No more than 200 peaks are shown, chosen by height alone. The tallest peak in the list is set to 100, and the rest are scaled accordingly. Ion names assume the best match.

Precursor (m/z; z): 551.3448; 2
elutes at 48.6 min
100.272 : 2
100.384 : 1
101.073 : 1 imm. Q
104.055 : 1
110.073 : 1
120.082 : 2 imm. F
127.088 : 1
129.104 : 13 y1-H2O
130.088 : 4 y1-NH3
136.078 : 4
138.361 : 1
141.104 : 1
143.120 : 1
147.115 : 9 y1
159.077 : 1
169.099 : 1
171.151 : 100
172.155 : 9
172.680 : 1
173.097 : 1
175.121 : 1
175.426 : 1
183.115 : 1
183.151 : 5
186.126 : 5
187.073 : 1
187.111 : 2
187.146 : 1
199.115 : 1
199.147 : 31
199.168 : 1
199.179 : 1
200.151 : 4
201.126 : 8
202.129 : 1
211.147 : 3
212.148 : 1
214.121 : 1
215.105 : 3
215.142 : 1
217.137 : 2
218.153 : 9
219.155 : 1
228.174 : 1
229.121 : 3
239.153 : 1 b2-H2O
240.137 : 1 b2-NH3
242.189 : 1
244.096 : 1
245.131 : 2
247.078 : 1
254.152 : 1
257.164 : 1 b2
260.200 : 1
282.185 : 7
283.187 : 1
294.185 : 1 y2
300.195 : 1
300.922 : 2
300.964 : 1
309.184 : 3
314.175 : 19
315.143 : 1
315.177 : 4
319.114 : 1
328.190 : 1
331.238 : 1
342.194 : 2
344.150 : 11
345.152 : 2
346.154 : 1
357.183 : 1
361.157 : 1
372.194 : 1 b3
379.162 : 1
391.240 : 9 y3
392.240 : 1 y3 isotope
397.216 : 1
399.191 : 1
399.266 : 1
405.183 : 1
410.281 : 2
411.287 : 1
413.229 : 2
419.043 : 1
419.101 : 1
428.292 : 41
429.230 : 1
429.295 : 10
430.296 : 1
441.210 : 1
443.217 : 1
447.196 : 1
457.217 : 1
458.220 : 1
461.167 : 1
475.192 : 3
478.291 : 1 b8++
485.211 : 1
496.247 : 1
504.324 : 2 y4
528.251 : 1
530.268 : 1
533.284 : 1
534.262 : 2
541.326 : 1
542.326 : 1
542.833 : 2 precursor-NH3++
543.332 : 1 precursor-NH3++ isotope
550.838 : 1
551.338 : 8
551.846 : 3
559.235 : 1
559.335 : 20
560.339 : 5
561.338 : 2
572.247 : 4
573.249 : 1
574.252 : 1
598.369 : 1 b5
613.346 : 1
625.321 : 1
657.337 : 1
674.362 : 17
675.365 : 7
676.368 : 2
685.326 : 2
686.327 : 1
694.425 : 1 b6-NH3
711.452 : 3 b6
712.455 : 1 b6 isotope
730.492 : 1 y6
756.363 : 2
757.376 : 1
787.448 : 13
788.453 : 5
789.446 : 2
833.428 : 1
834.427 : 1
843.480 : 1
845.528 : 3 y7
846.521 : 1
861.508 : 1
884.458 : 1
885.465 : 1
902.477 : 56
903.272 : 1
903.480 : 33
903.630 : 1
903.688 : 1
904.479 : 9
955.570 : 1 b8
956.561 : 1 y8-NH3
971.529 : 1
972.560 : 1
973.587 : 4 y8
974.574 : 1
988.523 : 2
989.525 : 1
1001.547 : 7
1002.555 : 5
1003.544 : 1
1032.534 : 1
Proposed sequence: KQDLILPFK
Estimated probability: 0.90
Elemental formula: C53H88N12O13
Theoretical neutral mass: 1100.6594 Da
Precursor error: +14.2 ppm
Intensity explained: 10%
Backbone bonds with an ion: 7 of 8
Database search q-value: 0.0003
Protein: DNA-directed RNA polymerase subunit beta' (rpoC, A0AAW9JXY1)
Species: Carnobacterium maltaromaticum
Probable co-eluting peptide: VVDIDMPIAK, charge 2, m/z 550.81; its peaks: b2 199.147, y2 218.153, b3 314.175, y3 331.238, y4 428.292, y5 559.335, y6 674.362, y7 787.448, y8 902.477, y9 1001.547

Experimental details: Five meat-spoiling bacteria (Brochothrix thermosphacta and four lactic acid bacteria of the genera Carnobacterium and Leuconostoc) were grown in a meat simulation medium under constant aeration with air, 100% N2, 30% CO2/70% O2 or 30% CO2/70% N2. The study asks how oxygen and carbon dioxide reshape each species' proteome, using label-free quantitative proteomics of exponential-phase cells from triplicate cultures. Recorded for this sample: material: bacterial cells; medium: meat simulation medium; time: exponential growth phase. The peptides come from proteins digested with trypsin. The measurements used Q Exactive HF-X as the mass spectrometer and HCD for fragmentation.